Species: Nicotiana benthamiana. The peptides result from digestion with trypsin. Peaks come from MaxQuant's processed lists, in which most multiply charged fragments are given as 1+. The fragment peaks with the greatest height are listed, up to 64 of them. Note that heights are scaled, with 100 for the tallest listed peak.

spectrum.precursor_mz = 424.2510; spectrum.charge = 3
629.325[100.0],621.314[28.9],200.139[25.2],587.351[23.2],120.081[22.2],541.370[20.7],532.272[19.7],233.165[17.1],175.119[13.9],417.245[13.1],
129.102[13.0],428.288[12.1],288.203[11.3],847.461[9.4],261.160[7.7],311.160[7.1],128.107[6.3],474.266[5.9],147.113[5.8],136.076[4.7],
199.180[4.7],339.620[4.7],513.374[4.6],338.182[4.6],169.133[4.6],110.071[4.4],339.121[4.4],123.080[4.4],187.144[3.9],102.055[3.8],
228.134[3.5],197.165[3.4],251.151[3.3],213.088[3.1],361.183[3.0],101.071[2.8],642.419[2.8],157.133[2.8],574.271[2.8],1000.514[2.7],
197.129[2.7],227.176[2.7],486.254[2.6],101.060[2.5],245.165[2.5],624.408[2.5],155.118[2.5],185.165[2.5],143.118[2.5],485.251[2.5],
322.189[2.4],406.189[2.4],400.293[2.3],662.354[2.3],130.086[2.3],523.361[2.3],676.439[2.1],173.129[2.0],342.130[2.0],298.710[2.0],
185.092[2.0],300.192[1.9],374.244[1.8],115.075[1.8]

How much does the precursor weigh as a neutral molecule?
Using (m/z − 1.00728) × 3, the mass is 1269.731 Da.

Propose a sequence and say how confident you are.
KLSVLTPDELR
Probability correct: 99%
Next best: none found

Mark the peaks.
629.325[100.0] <y5>,621.314[28.9] <?>,200.139[25.2] <?>,587.351[23.2] <?>,120.081[22.2] <?>,541.370[20.7] <b5>,532.272[19.7] <y4>,233.165[17.1] <?>,175.119[13.9] <y1>,417.245[13.1] <y3>,
129.102[13.0] <?>,428.288[12.1] <b4>,288.203[11.3] <y2>,847.461[9.4] <?>,261.160[7.7] <?>,311.160[7.1] <?>,128.107[6.3] <?>,474.266[5.9] <?>,147.113[5.8] <?>,136.076[4.7] <?>,
199.180[4.7] <?>,339.620[4.7] <?>,513.374[4.6] <a5>,338.182[4.6] <?>,169.133[4.6] <?>,110.071[4.4] <?>,339.121[4.4] <?>,123.080[4.4] <?>,187.144[3.9] <?>,102.055[3.8] <E immonium>,
228.134[3.5] <?>,197.165[3.4] <?>,251.151[3.3] <?>,213.088[3.1] <?>,361.183[3.0] <?>,101.071[2.8] <?>,642.419[2.8] <b6>,157.133[2.8] <?>,574.271[2.8] <?>,1000.514[2.7] <?>,
197.129[2.7] <?>,227.176[2.7] <?>,486.254[2.6] <?>,101.060[2.5] <?>,245.165[2.5] <?>,624.408[2.5] <b6-H2O>,155.118[2.5] <?>,185.165[2.5] <?>,143.118[2.5] <?>,485.251[2.5] <?>,
322.189[2.4] <?>,406.189[2.4] <?>,400.293[2.3] <a4>,662.354[2.3] <?>,130.086[2.3] <?>,523.361[2.3] <b5-H2O>,676.439[2.1] <?>,173.129[2.0] <?>,342.130[2.0] <int PDE>,298.710[2.0] <?>,
185.092[2.0] <?>,300.192[1.9] <int LSV>,374.244[1.8] <?>,115.075[1.8] <?>

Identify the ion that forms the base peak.
m/z 629.325 corresponds to y5, i.e. the last 5 residues (PDELR), charge 1+.

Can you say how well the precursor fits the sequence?
Compared with the calculated m/z (424.2504), the error amounts to +1.5 ppm.